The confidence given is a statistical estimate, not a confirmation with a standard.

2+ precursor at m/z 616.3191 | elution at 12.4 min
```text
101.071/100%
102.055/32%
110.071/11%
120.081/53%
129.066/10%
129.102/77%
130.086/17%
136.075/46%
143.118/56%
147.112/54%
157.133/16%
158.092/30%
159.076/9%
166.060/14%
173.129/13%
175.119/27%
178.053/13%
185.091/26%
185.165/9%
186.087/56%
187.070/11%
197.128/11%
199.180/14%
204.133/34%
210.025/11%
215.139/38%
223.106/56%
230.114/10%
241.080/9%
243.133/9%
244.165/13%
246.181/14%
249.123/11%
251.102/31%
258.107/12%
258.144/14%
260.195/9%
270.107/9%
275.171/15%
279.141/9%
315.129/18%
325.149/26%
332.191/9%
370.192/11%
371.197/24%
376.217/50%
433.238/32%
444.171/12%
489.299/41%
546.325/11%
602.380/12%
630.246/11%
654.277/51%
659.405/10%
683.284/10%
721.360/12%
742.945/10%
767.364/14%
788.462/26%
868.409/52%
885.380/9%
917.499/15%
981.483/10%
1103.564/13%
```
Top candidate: [Carbamidomethyl]-AGEEWIITQK
Reliability: 85%
Not ruled out: something else - 15%
Mods: carbamidomethylation on the N-terminus
Formula: C55H86N14O18
Mass error: -0.7 ppm
Taxon: Dictyostelium discoideum
Neutral mass: 1230.624 Da
Order not fixed by the main ion series: none
Explained peaks: 101.071 [a1]; 102.055 [imm. E]; 129.066 [b1]; 129.102 [y1-H2O]; 130.086 [y1-NH3]; 147.112 [y1]; 158.092 [a2]; 186.087 [b2]; 258.144 [y2-NH3]; 275.171 [y2]; 315.129 [b3]; 376.217 [y3]; 444.171 [b4]; 489.299 [y4]; 602.380 [y5]; 630.246 [b5]; 788.462 [y6]; 917.499 [y7]; 1103.564 [y9]

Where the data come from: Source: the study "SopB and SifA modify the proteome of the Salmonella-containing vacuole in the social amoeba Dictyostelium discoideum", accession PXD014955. The study's record names Dictyostelium discoideum and Salmonella enterica subsp. enterica serovar Typhimurium str. 14028S. Proteins were digested with trypsin. Acquisition: HCD on Q Exactive.